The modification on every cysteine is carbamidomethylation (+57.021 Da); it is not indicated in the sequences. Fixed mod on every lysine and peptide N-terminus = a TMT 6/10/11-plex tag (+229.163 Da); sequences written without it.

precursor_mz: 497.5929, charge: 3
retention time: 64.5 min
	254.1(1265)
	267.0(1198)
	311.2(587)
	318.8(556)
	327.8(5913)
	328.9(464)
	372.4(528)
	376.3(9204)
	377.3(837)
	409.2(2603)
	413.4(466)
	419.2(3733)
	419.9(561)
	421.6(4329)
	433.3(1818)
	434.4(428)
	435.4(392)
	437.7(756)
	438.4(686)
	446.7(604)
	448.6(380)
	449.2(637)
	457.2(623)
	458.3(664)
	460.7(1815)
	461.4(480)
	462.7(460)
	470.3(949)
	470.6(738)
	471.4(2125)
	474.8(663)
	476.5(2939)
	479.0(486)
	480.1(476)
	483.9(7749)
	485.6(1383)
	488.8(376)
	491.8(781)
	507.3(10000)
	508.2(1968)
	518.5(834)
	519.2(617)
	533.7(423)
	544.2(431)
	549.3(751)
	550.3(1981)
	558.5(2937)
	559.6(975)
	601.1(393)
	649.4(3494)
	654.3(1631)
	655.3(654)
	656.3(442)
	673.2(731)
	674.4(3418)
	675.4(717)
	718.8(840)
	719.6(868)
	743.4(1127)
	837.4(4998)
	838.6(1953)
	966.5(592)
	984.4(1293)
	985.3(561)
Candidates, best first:
- DLTDYM(ox)MK	high, 99%
Modified residues: oxidation on M6
Mass error: +0.4 ppm
Share of listed intensity explained: 59%
Bonds covered: 5 of 7
Observed mass: 1489.757 Da
Residues whose order the peaks leave open: D1-L2, T3-D4
Assignments:
	254.1(1265) [y2++]
	267.0(1198) [unassigned]
	311.2(587) [unassigned]
	318.8(556) [unassigned]
	327.8(5913) [y3++]
	328.9(464) [unassigned]
	372.4(528) [unassigned]
	376.3(9204) [y1+]
	377.3(837) [y1+ 13C]
	409.2(2603) [y4++]
	413.4(466) [unassigned]
	419.2(3733) [b5++]
	419.9(561) [unassigned]
	421.6(4329) [unassigned]
	433.3(1818) [unassigned]
	434.4(428) [unassigned]
	435.4(392) [unassigned]
	437.7(756) [unassigned]
	438.4(686) [unassigned]
	446.7(604) [unassigned]
	448.6(380) [unassigned]
	449.2(637) [unassigned]
	457.2(623) [unassigned]
	458.3(664) [b2+]
	460.7(1815) [unassigned]
	461.4(480) [unassigned]
	462.7(460) [unassigned]
	470.3(949) [unassigned]
	470.6(738) [unassigned]
	471.4(2125) [unassigned]
	474.8(663) [unassigned]
	476.5(2939) [unassigned]
	479.0(486) [unassigned]
	480.1(476) [unassigned]
	483.9(7749) [b6-H2O++]
	485.6(1383) [unassigned]
	488.8(376) [unassigned]
	491.8(781) [unassigned]
	507.3(10000) [y2+]
	508.2(1968) [y2+ 13C]
	518.5(834) [unassigned]
	519.2(617) [unassigned]
	533.7(423) [unassigned]
	544.2(431) [unassigned]
	549.3(751) [unassigned]
	550.3(1981) [unassigned]
	558.5(2937) [b7++]
	559.6(975) [unassigned]
	601.1(393) [unassigned]
	649.4(3494) [unassigned]
	654.3(1631) [y3+]
	655.3(654) [y3+ 13C]
	656.3(442) [unassigned]
	673.2(731) [unassigned]
	674.4(3418) [b4+]
	675.4(717) [b4+ 13C]
	718.8(840) [unassigned]
	719.6(868) [unassigned]
	743.4(1127) [unassigned]
	837.4(4998) [b5+]
	838.6(1953) [b5+ 13C]
	966.5(592) [unassigned]
	984.4(1293) [b6+]
	985.3(561) [b6+ 13C]

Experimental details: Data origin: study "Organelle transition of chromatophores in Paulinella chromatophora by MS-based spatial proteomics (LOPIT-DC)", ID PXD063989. The sample comes from Paulinella chromatophora. Experimental condition: material: cells; channels: 10 differential centrifugation fractions plus whole cell lysate. Digestion enzyme: trypsin. MS2 spectra: CID, acquired on Orbitrap Fusion Lumos. Low-resolution MS/MS; allow 0.5 m/z on fragment masses.